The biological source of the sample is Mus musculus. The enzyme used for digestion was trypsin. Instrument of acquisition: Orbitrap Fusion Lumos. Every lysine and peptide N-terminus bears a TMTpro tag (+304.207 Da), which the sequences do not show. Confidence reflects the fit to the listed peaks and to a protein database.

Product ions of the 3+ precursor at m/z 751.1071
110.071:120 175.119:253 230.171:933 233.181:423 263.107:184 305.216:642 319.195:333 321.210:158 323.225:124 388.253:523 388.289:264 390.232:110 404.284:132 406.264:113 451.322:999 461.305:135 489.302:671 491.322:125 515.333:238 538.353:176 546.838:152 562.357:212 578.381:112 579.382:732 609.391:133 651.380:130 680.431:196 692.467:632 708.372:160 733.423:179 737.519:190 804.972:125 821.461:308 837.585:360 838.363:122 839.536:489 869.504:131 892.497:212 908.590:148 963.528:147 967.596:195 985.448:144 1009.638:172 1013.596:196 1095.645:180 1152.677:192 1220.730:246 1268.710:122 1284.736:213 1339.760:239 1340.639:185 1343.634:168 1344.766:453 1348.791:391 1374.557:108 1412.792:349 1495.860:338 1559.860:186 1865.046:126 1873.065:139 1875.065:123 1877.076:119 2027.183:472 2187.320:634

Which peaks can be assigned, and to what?
451.322: y1 +K; 579.382: y2 +Q; 692.467: y3 +L; 839.536: y4 +F; 967.596: y5 +Q; 1095.645: y6 +Q; 737.519: b1 +K; 908.590: b3 +GN; 1009.638: b4 +T; 1284.736: b6 +M(ox)Q; 1412.792: b7 +Q; 1559.860: b8 +F; 562.357: y2-NH3; 1220.730: b6-CH4SO; 1348.791: b7-CH4SO; 1495.860: b8-CH4SO; 892.497: b10-NH3^2+; 305.216: cleaved tag

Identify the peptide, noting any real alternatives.
KGNTM(ox)QQFLQK
Estimated confidence: almost certain

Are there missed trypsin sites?
The number of missed sites is 1: after K1.

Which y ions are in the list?
y1, y2, y3, y4, y5 and y6.